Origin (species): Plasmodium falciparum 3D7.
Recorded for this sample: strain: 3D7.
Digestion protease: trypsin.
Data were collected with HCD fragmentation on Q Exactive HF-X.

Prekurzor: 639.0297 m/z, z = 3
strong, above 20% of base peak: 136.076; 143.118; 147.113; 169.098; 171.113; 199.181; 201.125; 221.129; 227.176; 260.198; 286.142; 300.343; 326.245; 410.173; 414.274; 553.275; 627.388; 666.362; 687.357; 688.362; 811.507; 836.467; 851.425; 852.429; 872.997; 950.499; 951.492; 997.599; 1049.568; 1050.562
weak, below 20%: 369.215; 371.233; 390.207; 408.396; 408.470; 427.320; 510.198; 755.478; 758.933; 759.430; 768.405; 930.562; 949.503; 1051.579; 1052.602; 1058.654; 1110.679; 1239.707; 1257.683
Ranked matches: {"GLDISEEIKNSLLKDIK": 0.90}
PTMs: none
Theoretical neutral mass: 1914.0674 Da
Precursor error: -0.0 ppm
Matched intensity: 23%
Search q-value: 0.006
Taxon: Plasmodium falciparum
Order not fixed by the main ion series: G1-L2, S5-I8, N10-D15
Fragment matches: a2 (143.118), b3 (286.142), y2 (260.198), b2 (171.113), y1 (147.113), y15^2+ (872.997), y13^2+ 13C (759.430), y13^2+ (758.933), y8 (930.562), y9 (1058.654), internal EIK (371.233)